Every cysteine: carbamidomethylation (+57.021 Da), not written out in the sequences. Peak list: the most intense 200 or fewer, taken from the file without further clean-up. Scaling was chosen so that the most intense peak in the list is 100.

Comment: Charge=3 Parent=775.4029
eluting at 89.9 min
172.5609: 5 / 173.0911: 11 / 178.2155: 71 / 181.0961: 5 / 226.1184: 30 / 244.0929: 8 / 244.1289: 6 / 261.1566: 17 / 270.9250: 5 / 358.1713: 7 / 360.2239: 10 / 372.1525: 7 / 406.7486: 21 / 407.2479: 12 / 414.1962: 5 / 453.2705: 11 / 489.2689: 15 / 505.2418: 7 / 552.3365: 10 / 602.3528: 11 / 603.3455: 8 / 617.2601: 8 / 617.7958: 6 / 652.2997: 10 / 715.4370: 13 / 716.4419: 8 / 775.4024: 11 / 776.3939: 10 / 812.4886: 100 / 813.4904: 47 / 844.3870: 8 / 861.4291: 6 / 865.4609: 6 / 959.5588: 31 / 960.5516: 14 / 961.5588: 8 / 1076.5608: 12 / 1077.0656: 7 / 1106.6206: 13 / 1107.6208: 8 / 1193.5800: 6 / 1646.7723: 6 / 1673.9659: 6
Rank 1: ATAFNEQVDK(gg)FFPLIEVNK
Assignment confidence: 0.99
Could also be: none
Mods: a diglycine remnant of ubiquitin on K10
Calculated monoisotopic mass: 2323.1848 Da
Matched intensity: 72%
Protein: Replication protein A 70 kDa DNA-binding subunit (RPA1, P27694)
Residues: 235-253
Protein's organism: Homo sapiens
Measured neutral mass: 2323.187 Da
Explained peaks:
173.0911 → b2
226.1184 → b3-H2O
244.0929 → NE internal
244.1289 → b3
261.1566 → y2
358.1713 → DK(gg) internal
360.2239 → y3
372.1525 → NEQ internal
406.7486 → y7 2+
407.2479 → y7 2+ isotope
453.2705 → PLIE internal
489.2689 → y4
505.2418 → b5
552.3365 → PLIEV internal
602.3528 → y5
617.2601 → b6-NH3
715.4370 → y6
716.4419 → y6 isotope
775.4024 → precursor 3+
812.4886 → y7
813.4904 → y7 isotope
844.3870 → b8-NH3
959.5588 → y8
1076.5608 → y17 2+
1077.0656 → y17 2+ isotope
1106.6206 → y9
1107.6208 → y9 isotope

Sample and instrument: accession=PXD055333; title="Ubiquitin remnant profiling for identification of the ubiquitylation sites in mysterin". Source species: Homo sapiens. Conditions of this sample: strain: HEK293T; material: cells; genotype: mysterin RING finger mutant (H4014N) overexpression; extract: K-ε-GG ubiquitin remnant peptide enrichment. Digest: trypsin. Fragmentation was carried out by HCD, with Orbitrap Fusion Lumos as the instrument.